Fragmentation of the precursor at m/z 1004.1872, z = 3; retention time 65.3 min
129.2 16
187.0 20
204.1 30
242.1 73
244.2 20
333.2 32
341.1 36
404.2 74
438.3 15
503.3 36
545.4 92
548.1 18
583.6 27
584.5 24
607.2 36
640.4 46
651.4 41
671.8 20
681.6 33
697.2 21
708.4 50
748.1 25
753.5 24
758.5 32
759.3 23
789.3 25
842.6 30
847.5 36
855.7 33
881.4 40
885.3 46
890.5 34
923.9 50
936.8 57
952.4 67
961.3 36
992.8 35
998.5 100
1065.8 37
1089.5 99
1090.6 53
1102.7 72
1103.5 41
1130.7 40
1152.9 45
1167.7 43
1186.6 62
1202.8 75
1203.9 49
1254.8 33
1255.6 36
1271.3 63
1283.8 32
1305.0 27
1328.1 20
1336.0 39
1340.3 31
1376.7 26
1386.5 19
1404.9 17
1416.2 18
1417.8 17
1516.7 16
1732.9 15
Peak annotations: 204.1 is y(2) +GK, 333.2 is y(3) +E, 404.2 is y(4) +A, 503.3 is y(5) +V, 640.4 is y(6) +H, 753.5 is y(7) +I, 881.4 is y(8) +Q, 952.4 is y(9) +A, 1089.5 is y(10) +H, 545.4 is y(10)(2+), 651.4 is y(12)(2+) +LV, 758.5 is y(14)(2+) +VD, 1102.7 is y(20)(2+), 1202.8 is y(22)(2+) +TV, 1271.3 is y(23)(2+) +H, 1336.0 is y(24)(2+) +E, 923.9 is y(25)(3+) +V, 242.1 is b(2) +LQ, 341.1 is b(3) +V, 607.2 is b(5) +EH, 708.4 is b(6) +T, 583.6 is b(10)(2+), 855.7 is b(15)(2+), 961.3 is b(17)(2+) +LV, 1065.8 is b(19)(2+) +HA, 1254.8 is b(22)(2+) +QIH, 936.8 is b(25)(3+) +VAE, 129.2 is y(1)-18, 187.0 is y(2)-17, 1376.7 is y(25)-17(2+) or y(25)-18(2+), 998.5 is parent-18(3+), 1090.6 is y(10)+i
Interpretation: LQVEHTVTEEITDVDLVHAQIHVAEGK (firm, 99%)
Modified residues: none
Precursor mass error: -0.3 ppm
Share of listed intensity explained: 62%
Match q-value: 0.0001
Measured neutral mass: 3009.540 Da
Order not shown by the fragments: L1-Q2, T8-E10, I11-D13, V14-D15, L16-V17, G26-K27

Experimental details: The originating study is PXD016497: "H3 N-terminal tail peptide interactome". The material is from Xenopus laevis. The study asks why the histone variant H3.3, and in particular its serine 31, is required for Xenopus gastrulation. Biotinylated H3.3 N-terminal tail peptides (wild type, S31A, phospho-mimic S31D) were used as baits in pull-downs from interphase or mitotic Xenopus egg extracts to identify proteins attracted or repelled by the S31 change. The digestion used trypsin. Fragmentation by HCD; spectra measured on Orbitrap Fusion. Fragment masses are of low resolution, good to about 0.5 m/z.